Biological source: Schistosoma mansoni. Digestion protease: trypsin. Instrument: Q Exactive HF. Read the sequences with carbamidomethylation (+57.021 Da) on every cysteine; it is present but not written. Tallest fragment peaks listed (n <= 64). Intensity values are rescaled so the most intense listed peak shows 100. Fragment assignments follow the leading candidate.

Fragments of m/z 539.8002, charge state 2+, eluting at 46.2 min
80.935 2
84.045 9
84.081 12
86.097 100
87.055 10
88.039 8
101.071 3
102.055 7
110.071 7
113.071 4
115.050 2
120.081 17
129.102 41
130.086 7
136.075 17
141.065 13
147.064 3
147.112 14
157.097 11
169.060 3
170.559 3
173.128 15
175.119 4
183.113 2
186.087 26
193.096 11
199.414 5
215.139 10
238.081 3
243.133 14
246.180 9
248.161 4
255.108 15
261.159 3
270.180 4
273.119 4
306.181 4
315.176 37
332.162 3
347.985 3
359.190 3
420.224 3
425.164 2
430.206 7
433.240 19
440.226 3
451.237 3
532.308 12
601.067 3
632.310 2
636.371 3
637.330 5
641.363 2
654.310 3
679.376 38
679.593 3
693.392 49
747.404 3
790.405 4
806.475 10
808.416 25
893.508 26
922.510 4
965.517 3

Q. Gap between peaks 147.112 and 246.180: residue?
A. Gap 99.068: valine (V), residue mass 99.068.

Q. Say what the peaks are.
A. 147.112: y1+, 246.180: y2+, 636.371: y6+, 693.392: y7+, 806.475: y8+, 893.508: y9+, 186.087: b2+, 273.119: b3+, 129.102: y1-H2O+, 130.086: y1-NH3+, 169.060: b2-NH3+, 255.108: b3-H2O+, 87.055: a1+, 115.050: internal-GG, 84.081: immonium K-NH3, 86.097: immonium L/I, 120.081: immonium F

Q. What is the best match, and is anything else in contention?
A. NASLGGFSVVK
How sure: high

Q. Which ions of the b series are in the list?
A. b2 and b3.

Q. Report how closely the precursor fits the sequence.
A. Taking 539.7982 as the calculated m/z, the error equals +3.7 ppm.

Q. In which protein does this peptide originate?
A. Methionine aminopeptidase (A0A3Q0KNJ9), residues 259 to 269; it is shared, with other genes numbering 1.

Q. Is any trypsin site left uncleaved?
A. Count: 0.